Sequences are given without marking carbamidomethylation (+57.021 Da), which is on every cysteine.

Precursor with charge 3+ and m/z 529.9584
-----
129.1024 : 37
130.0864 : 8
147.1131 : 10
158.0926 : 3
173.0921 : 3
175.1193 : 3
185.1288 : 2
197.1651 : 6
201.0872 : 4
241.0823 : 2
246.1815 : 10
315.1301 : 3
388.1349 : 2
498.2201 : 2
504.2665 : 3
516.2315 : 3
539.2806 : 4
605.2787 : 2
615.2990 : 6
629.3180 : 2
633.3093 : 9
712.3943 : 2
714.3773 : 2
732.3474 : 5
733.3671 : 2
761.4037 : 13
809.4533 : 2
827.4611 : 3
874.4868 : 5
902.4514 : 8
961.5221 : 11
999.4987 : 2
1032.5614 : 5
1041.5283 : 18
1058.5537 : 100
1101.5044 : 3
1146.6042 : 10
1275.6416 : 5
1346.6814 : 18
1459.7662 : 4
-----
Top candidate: KIAENASIKEEEVK [confident, 99%]
PTMs: none | Formula: C68H118N18O25 | Calculated monoisotopic mass: 1586.8516 Da | Explained intensity: 51% | Cleavages seen: 12 of 13 | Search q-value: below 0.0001 | Protein match: Trigger factor (tig, A0AAE6M8H5) | Residues: 399-412 | Neutral mass: 1586.853 Da | Residues the ladder does not order: none
Matched peaks: y1-H2O (129.1024) | y1-NH3 (130.0864) | y1 (147.1131) | y2 (246.1815) | int AEN (315.1301) | int EEE (388.1349) | y4 (504.2665) | int KEEE (516.2315) | b5-NH3 (539.2806) | y5-H2O (615.2990) | y11-H2O++ (629.3180) | y5 (633.3093) | b7 (714.3773) | y6 (761.4037) | b8-H2O (809.4533) | b8 (827.4611) | y7 (874.4868) | y8 (961.5221) | y9 (1032.5614) | y10 (1146.6042) | y11 (1275.6416) | y12 (1346.6814) | y13 (1459.7662)

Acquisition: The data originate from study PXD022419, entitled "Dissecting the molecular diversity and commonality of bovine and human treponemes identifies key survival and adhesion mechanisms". Protease used: trypsin. Instrument of acquisition: Q Exactive.